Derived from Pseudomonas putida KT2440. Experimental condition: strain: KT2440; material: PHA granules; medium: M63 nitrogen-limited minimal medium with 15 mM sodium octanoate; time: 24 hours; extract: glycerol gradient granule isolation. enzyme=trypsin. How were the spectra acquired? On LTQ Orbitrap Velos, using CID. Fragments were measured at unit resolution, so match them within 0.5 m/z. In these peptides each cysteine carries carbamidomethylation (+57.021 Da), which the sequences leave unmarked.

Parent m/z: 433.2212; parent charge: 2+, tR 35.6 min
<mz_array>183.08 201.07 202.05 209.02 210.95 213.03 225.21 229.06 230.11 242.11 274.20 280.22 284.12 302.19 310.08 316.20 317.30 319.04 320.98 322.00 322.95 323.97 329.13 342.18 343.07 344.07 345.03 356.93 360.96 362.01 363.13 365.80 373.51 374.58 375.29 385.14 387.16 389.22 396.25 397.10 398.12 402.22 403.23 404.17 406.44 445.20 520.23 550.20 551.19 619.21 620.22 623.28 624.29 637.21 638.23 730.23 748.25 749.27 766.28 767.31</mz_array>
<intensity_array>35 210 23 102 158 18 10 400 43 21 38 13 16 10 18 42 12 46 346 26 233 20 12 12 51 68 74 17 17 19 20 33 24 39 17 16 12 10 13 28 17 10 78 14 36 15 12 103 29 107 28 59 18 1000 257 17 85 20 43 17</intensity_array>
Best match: VESFERV, 99%
Mods: none
Elemental formula: C38H60N10O13
Calculated monoisotopic mass: 864.4341 Da
Matched intensity: 60%
Cleavages seen: 6 of 6
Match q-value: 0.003
From protein: Cytochrome bo(3) ubiquinol oxidase subunit 1 (cyoB, Q88PN6)
Location: 666-672
Species: Pseudomonas putida
Observed mass: 864.428 Da
Annotation: a2+ at 201.07; b2-H2O+ at 210.95; b2+ at 229.06; y2+ at 274.20; b3+ at 316.20; y3+ at 403.23; y3+ 13C at 404.17; y4+ at 550.20; y4+ 13C at 551.19; y5-H2O+ at 619.21; y5+ at 637.21; y5+ 13C at 638.23; b6+ at 748.25; y6+ at 766.28; y6+ 13C at 767.31